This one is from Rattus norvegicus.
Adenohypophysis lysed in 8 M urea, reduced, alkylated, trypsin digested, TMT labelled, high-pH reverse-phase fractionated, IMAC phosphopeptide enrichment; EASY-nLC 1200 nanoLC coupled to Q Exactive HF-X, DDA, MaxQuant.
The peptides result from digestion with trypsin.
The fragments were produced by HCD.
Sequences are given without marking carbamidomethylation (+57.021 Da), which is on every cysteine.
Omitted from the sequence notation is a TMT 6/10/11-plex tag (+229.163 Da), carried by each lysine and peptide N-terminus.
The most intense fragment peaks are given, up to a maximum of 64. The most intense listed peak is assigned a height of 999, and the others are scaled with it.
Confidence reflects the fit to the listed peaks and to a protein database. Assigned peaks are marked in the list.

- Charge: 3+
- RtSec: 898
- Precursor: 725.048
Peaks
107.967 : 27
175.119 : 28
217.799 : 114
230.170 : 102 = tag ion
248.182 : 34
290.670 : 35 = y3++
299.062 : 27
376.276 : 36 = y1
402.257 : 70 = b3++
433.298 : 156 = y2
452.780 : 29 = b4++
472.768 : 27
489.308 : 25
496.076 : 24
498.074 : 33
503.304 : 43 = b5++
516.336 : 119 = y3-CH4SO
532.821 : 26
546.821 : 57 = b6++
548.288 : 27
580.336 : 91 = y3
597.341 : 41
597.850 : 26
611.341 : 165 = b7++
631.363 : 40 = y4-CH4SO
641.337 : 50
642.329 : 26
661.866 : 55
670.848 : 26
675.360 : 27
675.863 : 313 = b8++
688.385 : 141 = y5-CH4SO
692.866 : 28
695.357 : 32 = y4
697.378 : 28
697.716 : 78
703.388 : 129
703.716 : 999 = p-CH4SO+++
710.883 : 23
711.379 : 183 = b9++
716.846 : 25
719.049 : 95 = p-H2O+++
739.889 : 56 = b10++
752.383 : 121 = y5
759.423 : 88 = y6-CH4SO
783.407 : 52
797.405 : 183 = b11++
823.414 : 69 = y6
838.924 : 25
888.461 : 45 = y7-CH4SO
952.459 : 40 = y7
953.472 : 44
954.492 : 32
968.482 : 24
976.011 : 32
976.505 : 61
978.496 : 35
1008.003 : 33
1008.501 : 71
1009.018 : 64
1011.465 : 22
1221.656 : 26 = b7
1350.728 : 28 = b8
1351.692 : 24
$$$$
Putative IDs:
1. KSETTSEEAGDM[+15.9949]GK 99%
Theoretical neutral mass: 2172.1189 Da
Matched intensity: 70%
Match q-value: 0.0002
Observed mass: 2172.122 Da